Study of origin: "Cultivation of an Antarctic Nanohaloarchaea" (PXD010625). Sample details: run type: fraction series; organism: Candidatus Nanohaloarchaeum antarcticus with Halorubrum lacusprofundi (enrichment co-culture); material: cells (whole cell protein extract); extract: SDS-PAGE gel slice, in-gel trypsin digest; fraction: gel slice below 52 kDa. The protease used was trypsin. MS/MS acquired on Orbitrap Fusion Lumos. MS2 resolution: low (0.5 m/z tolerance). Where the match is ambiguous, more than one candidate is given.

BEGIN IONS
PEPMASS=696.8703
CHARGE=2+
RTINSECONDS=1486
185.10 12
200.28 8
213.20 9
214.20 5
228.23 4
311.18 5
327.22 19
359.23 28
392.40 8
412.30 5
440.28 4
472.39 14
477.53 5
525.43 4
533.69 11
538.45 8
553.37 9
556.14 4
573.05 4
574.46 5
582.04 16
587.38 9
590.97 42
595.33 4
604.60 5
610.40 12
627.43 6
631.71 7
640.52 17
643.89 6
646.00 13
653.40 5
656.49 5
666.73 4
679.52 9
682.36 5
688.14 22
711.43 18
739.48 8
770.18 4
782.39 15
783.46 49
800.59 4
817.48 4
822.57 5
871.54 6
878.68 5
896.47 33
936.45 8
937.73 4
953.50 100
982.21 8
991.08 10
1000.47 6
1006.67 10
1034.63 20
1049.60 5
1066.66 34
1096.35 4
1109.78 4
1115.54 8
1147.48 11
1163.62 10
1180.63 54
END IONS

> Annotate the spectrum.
[(359.23, "y3 +PSR"), (553.37, "y4 +H[+57.0215]"), (610.40, "y5 +G"), (711.43, "y6 +T"), (782.39, "y7 +A"), (896.47, "y8 +N"), (953.50, "y9 +G"), (1066.66, "y10 +L"), (533.69, "y10²⁺"), (1180.63, "y11 +N"), (590.97, "y11²⁺"), (640.52, "y12²⁺ +V"), (213.20, "b2 +LV"), (327.22, "b3 +N"), (440.28, "b4 +L"), (682.36, "b7 +GNA"), (783.46, "b8 +T"), (1034.63, "b10 +GH[+57.0215]"), (936.45, "y9-NH3"), (1049.60, "y10-NH3"), (1163.62, "y11-NH3"), (582.04, "y11-H2O²⁺"), (822.57, "b9-H2O"), (185.10, "a2"), (412.30, "a4"), (688.14, "p-H2O²⁺")]

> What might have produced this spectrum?
- LVNLGNATGH[+57.0215]PSR | 90%